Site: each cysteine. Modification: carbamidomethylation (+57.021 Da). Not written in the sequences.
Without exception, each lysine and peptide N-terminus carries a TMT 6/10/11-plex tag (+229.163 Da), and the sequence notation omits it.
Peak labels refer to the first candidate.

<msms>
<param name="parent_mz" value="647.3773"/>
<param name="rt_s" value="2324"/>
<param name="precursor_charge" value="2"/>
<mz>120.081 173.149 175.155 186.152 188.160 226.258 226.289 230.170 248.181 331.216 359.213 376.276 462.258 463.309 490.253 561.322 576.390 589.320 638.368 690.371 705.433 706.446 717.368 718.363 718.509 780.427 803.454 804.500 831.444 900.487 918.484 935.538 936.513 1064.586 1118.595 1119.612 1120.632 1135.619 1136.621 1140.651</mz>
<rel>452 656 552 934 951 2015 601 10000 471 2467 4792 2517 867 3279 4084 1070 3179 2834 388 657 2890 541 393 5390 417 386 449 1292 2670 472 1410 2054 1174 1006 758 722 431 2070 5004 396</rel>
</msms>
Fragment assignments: 376.28 is y1 | 463.31 is y2 | 576.39 is y3 | 705.43 is y4 | 804.50 is y5 | 935.54 is y6 | 359.21 is b1 | 490.25 is b2 | 589.32 is b3 | 718.36 is b4 | 831.44 is b5 | 918.48 is b6 | 331.22 is a1 | 462.26 is a2 | 561.32 is a3 | 690.37 is a4 | 803.45 is a5 | 638.37 is parent-H2O^2 | 230.17 is cleaved tag
Peptide matches:
* EMVELSK	99%
Elemental formula: C51[13C]8H102N10[15N]2O17S | Precursor error: -1.2 ppm | Explained intensity: 72% | Protein: Vacuolar protein-sorting-associated protein 36 (VPS36, Q86VN1) | Location: 190-196 | Measured neutral mass: 1292.740 Da | Stretches of unproven order: none

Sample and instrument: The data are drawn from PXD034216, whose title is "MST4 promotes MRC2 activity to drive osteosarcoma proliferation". The biological source of the sample is Homo sapiens. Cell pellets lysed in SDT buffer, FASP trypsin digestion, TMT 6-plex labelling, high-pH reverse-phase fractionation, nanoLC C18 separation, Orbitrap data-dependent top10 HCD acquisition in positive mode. Sample details: strain: SaOS-2; material: osteosarcoma cells; tmt mix: MST4 overexpression and empty vector control, three replicates each. Cleaved with trypsin. For these measurements the instrument was Orbitrap Fusion and fragmentation was done by HCD.